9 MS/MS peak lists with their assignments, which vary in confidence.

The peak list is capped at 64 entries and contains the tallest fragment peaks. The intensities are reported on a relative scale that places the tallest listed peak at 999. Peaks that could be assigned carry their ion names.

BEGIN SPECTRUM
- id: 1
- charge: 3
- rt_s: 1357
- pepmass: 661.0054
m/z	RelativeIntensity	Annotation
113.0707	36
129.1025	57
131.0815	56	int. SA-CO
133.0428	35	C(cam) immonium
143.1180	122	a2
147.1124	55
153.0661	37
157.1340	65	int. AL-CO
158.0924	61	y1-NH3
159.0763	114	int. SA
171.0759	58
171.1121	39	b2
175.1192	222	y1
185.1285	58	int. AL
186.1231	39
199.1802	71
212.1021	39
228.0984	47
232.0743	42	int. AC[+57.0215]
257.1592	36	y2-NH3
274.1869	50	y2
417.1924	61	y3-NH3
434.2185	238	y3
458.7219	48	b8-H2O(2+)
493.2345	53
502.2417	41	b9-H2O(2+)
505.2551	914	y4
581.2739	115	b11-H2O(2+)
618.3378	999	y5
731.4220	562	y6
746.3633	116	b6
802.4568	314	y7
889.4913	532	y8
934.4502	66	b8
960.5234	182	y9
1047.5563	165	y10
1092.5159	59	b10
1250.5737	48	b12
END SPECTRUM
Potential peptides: {"LGVK[+57.0215]C[+57.0215]MSTSASALLAC[+57.0215]VR": "weak", "LGVKC[+57.0215]M[+57.0215]STSASALLAC[+57.0215]VR": "very weak"}
These differ only in where the modification sits.

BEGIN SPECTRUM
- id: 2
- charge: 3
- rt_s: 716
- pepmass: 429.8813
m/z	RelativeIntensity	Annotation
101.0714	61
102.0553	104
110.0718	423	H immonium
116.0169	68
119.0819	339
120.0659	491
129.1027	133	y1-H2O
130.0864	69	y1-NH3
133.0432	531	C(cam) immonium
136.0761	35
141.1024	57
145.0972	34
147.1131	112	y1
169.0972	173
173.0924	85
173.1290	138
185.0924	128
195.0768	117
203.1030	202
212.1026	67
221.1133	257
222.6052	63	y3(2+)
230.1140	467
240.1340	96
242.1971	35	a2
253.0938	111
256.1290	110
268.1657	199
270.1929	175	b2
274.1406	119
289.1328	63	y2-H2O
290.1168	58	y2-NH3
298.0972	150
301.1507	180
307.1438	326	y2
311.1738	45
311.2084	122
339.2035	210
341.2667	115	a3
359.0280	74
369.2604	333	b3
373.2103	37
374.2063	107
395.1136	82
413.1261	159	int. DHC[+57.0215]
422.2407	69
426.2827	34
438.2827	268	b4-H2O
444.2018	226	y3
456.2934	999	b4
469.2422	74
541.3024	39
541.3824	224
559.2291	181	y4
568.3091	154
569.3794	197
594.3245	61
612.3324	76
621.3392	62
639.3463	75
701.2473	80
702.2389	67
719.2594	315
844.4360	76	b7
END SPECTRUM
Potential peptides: {"RLVSVC[+71.0371]DHC[+57.0215]K": "moderate"}

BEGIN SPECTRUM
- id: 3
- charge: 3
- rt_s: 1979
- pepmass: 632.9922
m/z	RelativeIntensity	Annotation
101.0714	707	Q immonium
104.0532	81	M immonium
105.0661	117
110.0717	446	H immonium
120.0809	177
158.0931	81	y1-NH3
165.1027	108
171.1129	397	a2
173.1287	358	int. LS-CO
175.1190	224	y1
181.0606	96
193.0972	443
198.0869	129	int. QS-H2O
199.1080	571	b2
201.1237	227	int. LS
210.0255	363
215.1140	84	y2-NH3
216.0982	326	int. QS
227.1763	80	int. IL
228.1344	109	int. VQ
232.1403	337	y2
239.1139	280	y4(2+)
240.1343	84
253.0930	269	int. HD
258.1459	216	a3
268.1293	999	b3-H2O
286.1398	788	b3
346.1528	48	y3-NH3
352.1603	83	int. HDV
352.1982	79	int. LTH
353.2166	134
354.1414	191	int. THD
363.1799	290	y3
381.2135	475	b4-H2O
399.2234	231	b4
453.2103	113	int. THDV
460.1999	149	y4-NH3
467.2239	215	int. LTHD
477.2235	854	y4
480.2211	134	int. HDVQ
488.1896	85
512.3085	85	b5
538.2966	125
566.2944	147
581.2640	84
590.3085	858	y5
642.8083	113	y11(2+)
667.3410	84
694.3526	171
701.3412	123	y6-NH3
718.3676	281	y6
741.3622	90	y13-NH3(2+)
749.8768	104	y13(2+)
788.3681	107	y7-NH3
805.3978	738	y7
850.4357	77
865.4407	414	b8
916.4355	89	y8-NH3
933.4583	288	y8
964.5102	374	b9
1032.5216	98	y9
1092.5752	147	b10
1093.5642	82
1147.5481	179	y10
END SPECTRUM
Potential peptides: {"[+27.9949]-GLSILTHDVQSQLNMGR": "moderate", "GLS[+27.9949]ILTHDVQSQLNMGR": "very weak"}
These differ only in where the modification sits.

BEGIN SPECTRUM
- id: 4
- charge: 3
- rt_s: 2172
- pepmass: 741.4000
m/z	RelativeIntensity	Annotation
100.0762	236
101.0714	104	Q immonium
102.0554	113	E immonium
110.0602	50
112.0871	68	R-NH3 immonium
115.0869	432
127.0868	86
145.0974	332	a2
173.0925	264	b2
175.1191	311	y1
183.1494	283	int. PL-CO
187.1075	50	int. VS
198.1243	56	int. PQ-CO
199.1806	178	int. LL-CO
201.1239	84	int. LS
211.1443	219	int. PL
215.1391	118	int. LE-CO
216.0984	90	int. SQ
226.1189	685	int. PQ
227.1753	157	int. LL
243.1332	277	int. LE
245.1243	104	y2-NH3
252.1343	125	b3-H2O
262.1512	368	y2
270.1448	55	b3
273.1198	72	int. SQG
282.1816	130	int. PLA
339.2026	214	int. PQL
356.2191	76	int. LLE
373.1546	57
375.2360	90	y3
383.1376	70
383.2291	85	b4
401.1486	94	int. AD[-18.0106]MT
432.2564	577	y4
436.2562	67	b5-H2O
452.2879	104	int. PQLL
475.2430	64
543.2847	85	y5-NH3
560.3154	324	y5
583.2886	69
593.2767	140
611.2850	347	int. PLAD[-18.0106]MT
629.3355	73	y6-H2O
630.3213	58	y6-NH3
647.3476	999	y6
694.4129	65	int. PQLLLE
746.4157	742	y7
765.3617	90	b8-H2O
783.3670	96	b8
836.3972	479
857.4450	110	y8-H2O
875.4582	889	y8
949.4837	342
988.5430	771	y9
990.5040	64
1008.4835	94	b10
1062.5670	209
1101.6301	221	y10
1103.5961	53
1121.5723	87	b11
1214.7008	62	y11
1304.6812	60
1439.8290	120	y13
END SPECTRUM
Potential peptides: {"ATPLAD[-18.0106]MTPQLLLEVSQGLSR": "moderate", "ATPLADMT[-18.0106]PQLLLEVSQGLSR": "very weak"}
These differ only in where the modification sits.

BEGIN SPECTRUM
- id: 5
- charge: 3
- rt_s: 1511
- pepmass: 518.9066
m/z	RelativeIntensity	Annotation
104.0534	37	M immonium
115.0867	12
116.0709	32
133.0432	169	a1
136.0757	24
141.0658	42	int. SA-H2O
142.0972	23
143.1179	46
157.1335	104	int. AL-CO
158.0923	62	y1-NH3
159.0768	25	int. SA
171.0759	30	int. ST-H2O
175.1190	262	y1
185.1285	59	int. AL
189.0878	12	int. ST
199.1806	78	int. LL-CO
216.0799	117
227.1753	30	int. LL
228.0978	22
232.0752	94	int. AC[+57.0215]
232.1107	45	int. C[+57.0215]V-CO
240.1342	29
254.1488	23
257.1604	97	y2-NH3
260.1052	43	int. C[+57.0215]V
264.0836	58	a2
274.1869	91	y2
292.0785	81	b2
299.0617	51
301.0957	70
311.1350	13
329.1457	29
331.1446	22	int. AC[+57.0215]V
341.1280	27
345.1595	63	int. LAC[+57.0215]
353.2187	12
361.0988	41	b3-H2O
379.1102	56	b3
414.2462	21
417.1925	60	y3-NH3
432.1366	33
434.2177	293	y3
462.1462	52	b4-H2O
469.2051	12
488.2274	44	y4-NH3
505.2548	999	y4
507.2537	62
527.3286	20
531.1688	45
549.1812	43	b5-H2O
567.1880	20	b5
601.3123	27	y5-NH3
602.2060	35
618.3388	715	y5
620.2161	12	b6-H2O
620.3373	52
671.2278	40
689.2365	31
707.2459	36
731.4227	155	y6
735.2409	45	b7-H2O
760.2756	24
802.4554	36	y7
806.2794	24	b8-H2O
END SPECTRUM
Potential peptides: {"C[+57.0215]MSTSAS[+27.9949]ALLAC[+57.0215]VR": "strong"}
PTMs: carbamidomethylation on C1, formylation on S7 and carbamidomethylation on C12; Calculated monoisotopic mass: 1553.7000 Da

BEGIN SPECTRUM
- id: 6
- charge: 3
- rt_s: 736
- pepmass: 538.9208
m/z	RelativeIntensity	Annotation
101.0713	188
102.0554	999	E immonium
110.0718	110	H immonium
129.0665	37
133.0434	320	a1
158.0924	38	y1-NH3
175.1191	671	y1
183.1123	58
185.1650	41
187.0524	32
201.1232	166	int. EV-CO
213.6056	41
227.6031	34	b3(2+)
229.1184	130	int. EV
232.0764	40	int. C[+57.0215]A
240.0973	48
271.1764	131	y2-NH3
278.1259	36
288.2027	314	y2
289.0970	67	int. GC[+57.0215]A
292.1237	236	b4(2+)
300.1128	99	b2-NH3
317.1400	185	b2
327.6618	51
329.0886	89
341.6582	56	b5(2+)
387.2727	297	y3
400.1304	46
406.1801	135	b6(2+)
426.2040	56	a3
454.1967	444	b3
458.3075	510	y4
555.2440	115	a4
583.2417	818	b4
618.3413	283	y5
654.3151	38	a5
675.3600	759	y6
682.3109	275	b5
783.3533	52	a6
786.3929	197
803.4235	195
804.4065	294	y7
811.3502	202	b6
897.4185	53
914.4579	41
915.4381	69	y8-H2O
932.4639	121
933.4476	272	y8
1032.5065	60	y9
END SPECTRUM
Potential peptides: {"C[+57.0215]RHEVEQ[+0.9840]GC[+57.0215]AVLR": "very strong"}
PTMs: carbamidomethylation on C1, deamidation on Q7 and carbamidomethylation on C9; Calculated monoisotopic mass: 1613.7402 Da

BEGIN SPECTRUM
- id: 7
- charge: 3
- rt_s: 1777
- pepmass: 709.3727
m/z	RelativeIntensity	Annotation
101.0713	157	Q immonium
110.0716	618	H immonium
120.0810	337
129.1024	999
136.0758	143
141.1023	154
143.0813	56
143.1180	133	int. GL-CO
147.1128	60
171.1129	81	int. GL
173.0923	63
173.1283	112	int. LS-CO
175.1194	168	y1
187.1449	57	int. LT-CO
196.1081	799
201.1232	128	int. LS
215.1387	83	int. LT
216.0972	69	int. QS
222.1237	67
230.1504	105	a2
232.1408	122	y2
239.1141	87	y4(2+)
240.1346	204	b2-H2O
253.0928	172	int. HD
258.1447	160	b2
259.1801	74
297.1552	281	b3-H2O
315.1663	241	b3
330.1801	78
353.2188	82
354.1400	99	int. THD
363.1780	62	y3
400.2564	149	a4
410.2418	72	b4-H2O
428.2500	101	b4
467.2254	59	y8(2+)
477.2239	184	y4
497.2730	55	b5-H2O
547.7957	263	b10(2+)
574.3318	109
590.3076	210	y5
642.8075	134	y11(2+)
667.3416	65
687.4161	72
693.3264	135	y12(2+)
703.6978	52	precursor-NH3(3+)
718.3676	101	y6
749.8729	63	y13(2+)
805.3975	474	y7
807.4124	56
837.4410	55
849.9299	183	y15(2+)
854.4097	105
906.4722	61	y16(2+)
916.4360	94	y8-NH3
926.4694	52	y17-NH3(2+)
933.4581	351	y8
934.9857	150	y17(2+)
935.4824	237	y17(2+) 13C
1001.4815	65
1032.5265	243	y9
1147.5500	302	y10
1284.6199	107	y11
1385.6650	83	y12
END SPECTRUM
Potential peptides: {"TK[+27.9949]GLSILTHDVQSQLNMGR": "strong"}
PTMs: formylation on K2; Calculated monoisotopic mass: 2125.0950 Da

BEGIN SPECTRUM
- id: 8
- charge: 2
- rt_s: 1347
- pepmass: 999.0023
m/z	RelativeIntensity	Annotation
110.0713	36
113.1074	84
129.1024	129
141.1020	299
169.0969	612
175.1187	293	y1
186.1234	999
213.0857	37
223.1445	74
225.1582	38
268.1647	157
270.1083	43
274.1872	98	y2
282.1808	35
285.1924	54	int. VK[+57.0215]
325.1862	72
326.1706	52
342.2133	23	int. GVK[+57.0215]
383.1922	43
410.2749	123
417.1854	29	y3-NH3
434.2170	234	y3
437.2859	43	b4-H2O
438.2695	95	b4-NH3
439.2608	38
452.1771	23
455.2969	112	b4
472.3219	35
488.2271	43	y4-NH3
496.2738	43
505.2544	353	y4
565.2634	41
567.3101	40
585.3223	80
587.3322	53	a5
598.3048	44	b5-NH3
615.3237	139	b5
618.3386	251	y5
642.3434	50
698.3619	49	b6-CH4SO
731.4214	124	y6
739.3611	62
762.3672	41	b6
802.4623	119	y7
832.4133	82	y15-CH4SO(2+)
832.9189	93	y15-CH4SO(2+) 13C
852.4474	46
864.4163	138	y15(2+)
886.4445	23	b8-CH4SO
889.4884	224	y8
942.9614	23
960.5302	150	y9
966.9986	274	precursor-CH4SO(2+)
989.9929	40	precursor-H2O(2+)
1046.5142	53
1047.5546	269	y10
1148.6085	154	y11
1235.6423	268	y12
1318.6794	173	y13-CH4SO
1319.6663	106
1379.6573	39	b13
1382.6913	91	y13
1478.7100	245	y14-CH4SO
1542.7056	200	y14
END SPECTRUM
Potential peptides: {"LGVK[+57.0215]C[+57.0215]M[+15.9949]STSASALLAC[+57.0215]VR": "strong"}
PTMs: carbamidomethylation on K4, carbamidomethylation on C5, oxidation on M6 and carbamidomethylation on C16; Calculated monoisotopic mass: 1995.9904 Da

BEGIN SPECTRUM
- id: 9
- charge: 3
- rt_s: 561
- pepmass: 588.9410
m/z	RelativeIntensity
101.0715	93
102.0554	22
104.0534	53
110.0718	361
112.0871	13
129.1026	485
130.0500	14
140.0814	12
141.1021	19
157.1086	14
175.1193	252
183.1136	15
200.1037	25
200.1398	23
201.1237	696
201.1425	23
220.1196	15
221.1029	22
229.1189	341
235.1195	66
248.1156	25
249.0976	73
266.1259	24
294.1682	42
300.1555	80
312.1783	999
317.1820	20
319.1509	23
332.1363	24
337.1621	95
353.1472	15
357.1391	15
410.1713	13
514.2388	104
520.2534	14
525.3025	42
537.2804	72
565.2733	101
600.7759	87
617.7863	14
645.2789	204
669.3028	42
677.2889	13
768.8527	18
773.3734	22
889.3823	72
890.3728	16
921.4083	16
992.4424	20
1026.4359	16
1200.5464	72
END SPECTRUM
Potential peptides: unassigned

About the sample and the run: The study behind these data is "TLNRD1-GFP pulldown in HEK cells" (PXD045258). The sample is from Homo sapiens. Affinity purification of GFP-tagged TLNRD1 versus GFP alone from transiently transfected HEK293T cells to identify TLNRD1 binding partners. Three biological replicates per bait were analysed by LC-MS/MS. Cleaved with trypsin. Spectra from Orbitrap Fusion Lumos, fragmentation method HCD.